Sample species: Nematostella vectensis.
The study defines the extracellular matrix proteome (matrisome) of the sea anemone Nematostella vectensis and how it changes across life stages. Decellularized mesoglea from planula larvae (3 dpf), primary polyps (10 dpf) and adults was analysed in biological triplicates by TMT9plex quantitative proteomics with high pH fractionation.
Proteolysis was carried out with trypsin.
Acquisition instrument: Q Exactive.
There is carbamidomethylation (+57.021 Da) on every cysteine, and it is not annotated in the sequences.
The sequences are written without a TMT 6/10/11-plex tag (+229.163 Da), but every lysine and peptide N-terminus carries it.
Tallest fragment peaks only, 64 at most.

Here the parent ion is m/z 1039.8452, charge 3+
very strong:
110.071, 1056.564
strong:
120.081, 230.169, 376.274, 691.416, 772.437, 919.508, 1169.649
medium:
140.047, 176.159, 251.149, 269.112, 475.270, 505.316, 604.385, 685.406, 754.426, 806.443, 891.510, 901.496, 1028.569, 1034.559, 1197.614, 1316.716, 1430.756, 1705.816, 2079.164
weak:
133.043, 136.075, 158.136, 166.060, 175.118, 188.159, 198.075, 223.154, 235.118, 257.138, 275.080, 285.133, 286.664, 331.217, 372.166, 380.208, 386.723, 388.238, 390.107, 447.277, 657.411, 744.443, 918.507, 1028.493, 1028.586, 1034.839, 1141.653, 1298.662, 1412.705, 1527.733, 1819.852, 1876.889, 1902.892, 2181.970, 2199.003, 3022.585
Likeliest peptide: TGSPLSFHLFNCDNTYDLDSVEK
Estimated confidence: 99%
Calculated monoisotopic mass: 3116.5167 Da; Error: -0.9 ppm; Matched intensity: 89%; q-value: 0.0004; From protein: Uncharacterized protein (NEMVEDRAFT_v1g247679, A7SVQ5); Location: 5-27; Precursor neutral mass: 3116.514 Da
Fragment ions: y1 (376.274), y2 (505.316), y3 (604.385), y4 (691.416), y5 (806.443), y7 (1034.559), y8 (1197.614), y9 (1298.662), y10 (1412.705), y11 (1527.733), b1 (331.217), b2 (388.238), b3 (475.270), b5 (685.406), b6 (772.437), b7 (919.508), b8 (1056.564), b9 (1169.649), b10 (1316.716), b11 (1430.756), b13 (1705.816), b14 (1819.852), b17 (2199.003), b6-H2O (754.426), b7-H2O (901.496), b15-H2O (1902.892), b17-NH3 (2181.970), a3 (447.277), a5 (657.411), a6 (744.443), a7 (891.510), a8 (1028.569), a9 (1141.653), int HL-CO (223.154), int HL (251.149), int FH-CO (257.138), int NC (275.080), int FH (285.133), int SFH (372.166), int NCD (390.107), immonium H (110.071), immonium F (120.081), immonium C(cam) (133.043), immonium Y (136.075), tag ion (230.169)